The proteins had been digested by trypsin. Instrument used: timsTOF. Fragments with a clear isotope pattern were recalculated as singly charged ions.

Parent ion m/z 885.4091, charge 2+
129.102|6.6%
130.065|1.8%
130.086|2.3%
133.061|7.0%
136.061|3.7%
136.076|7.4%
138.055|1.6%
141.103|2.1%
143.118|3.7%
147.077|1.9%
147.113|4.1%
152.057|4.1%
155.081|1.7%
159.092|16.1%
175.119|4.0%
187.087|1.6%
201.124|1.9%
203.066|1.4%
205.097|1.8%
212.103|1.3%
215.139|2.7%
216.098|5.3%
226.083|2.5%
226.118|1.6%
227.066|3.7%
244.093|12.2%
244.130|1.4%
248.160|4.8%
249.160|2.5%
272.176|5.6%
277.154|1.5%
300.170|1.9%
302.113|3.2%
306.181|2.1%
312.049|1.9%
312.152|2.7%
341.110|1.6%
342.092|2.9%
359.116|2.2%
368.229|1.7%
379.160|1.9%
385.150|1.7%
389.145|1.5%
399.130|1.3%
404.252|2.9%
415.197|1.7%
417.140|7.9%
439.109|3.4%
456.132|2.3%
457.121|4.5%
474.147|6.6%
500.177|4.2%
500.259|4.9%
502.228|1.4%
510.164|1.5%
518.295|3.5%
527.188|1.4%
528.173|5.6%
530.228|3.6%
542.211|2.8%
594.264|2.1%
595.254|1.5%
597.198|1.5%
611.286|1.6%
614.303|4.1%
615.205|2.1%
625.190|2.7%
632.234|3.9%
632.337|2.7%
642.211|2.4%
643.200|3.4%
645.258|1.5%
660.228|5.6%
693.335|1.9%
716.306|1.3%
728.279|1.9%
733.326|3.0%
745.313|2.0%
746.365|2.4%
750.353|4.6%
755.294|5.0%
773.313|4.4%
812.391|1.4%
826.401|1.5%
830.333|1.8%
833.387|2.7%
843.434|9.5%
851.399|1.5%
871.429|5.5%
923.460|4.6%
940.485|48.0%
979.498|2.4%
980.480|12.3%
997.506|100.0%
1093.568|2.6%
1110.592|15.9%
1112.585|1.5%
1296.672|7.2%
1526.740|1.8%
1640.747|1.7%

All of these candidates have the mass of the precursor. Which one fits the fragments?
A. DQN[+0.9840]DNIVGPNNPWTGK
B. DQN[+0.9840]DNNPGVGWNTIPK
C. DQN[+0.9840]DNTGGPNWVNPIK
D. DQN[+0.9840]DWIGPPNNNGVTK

Option D. b and y ions matched: 6 for A, 6 for B, 6 for C and 17 for D.

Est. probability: 99%
Peak assignments: y1 147.113 | y2 248.160 | y4 404.252 | y5 518.295 | y6 632.337 | y8 843.434 | y9 940.485 | y10 997.506 | y11 1110.592 | y12 1296.672 | y14 1526.740 | b2 244.093 | b3 359.116 | b4 474.147 | b5 660.228 | b6 773.313 | b7 830.333 | y1-H2O 129.102 | y1-NH3 130.086 | y8-NH3 826.401 | y9-NH3 923.460 | y10-H2O 979.498 | y10-NH3 980.480 | y11-NH3 1093.568 | b2-H2O 226.083 | b2-NH3 227.066 | b3-H2O 341.110 | b3-NH3 342.092 | b4-H2O 456.132 | b4-NH3 457.121 | b5-H2O 642.211 | b5-NH3 643.200 | b6-H2O 755.294 | a2 216.098 | a5 632.234 | a6 745.313 | int(GP) 155.081 | int(VT) 201.124 | int(PN) 212.103 | int(WI-CO) 272.176 | int(WI) 300.170 | int(DW) 302.113 | int(DWI) 415.197 | int(N[+0.9840]DW) 417.140 | int(N[+0.9840]DWI) 530.228 | int(PPNNNG) 594.264 | imm(W) 159.092